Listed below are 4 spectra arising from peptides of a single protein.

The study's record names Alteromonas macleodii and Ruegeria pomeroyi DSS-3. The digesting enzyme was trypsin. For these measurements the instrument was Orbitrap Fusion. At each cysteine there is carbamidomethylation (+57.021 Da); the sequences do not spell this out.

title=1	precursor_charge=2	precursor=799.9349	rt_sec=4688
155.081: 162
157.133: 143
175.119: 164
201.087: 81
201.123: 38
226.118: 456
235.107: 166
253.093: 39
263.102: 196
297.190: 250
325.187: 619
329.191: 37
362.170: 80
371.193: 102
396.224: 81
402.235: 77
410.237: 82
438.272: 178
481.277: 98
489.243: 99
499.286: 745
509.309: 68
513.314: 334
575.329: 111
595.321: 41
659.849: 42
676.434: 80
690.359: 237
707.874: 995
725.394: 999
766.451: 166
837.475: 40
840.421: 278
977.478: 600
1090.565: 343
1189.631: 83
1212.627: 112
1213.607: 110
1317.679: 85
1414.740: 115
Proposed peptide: ALPGAVIHDPDLAGPR
Conf.: high
Fragment annotation:
ion	m/z
int. PG	155.081
a(2)	157.133
y(1)	175.119
int. PGA	226.118
int. HD	253.093
int. PGAV	325.187
y(3)	329.191
b(5)	410.237
int. PGAVI	438.272
y(9)²⁺	489.243
b(6)	509.309
y(5)	513.314
int. PGAVIH	575.329
y(11)²⁺	595.321
y(14)²⁺	707.874
y(7)	725.394
y(8)	840.421
y(9)	977.478
y(10)	1090.565
y(11)	1189.631
y(13)	1317.679
y(14)	1414.740

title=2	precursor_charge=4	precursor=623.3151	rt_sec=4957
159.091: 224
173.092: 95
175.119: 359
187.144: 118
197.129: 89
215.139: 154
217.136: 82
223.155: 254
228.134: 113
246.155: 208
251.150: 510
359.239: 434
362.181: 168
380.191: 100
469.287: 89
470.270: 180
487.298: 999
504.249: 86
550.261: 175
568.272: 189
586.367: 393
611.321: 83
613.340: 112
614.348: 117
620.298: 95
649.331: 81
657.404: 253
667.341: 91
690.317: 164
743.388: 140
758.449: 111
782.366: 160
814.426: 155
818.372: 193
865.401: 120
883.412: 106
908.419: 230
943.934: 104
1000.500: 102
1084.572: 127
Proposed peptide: HLETSVDTICLHGDGPTAVQIAR
Conf.: high
Fragment annotation:
ion	m/z
int. TA	173.092
y(1)	175.119
int. TI-CO	187.144
int. TI-H2O	197.129
int. TI	215.139
a(2)	223.155
int. VQ	228.134
y(2)	246.155
b(2)	251.150
y(3)	359.239
b(3)-H2O	362.181
b(3)	380.191
y(4)-H2O	469.287
y(4)-NH3	470.270
y(4)	487.298
b(5)-H2O	550.261
b(5)	568.272
y(5)	586.367
y(12)²⁺	611.321
b(6)-H2O	649.331
y(6)	657.404
b(6)	667.341
y(7)	758.449
b(7)	782.366
b(15)²⁺	818.372
b(8)-H2O	865.401
b(8)	883.412
b(17)-H2O²⁺	908.419
b(18)-H2O²⁺	943.934
y(11)	1084.572

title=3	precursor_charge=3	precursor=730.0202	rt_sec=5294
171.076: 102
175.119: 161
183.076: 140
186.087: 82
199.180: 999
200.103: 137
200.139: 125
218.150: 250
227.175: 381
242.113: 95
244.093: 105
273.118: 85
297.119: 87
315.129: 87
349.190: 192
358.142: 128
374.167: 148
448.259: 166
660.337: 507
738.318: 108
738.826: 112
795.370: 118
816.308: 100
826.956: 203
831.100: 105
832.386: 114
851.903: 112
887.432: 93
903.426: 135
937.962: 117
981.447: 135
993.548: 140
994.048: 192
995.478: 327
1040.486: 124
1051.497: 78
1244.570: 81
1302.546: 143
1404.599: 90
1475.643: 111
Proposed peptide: IITSANIACGFHAGDPDVMAK
Conf.: high
Fragment annotation:
ion	m/z
int. AN	186.087
a(2)	199.180
y(2)-H2O	200.139
y(2)	218.150
b(2)	227.175
int. AGD	244.093
int. SAN	273.118
y(3)	349.190
int. TSAN	374.167
y(4)	448.259
y(6)	660.337
y(14)²⁺	738.318
y(14)²⁺ M+1	738.826
y(8)	832.386
y(9)	903.426
y(19)²⁺	981.447
y(10)	1040.486
y(12)	1244.570
y(13)	1404.599
y(14)	1475.643

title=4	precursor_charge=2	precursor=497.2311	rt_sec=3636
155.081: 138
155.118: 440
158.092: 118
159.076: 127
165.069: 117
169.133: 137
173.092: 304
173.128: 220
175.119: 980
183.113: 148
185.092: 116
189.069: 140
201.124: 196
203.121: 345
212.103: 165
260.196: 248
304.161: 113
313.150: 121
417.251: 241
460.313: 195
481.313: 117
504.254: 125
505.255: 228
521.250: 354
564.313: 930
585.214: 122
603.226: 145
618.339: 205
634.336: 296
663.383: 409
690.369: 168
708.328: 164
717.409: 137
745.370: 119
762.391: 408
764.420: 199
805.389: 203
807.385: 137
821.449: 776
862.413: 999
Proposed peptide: MGDDDSLLK
Conf.: high
Fragment annotation:
ion	m/z
b(2)	189.069
y(2)	260.196
y(4)	460.313
y(6)	690.369
y(7)	805.389
y(8)	862.413

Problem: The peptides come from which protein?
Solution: 5-oxoprolinase subunit A (pxpA, Q5LMA4, Ruegeria pomeroyi).

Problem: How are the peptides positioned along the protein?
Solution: MGDDDSLLK (19-27), IITSANIACGFHAGDPDVMAK (28-48), ALPGAVIHDPDLAGPR (181-196), HLETSVDTICLHGDGPTAVQIAR (213-235).

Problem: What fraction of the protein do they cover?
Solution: The peptides cover 69 of the 253 residues, i.e. 27%.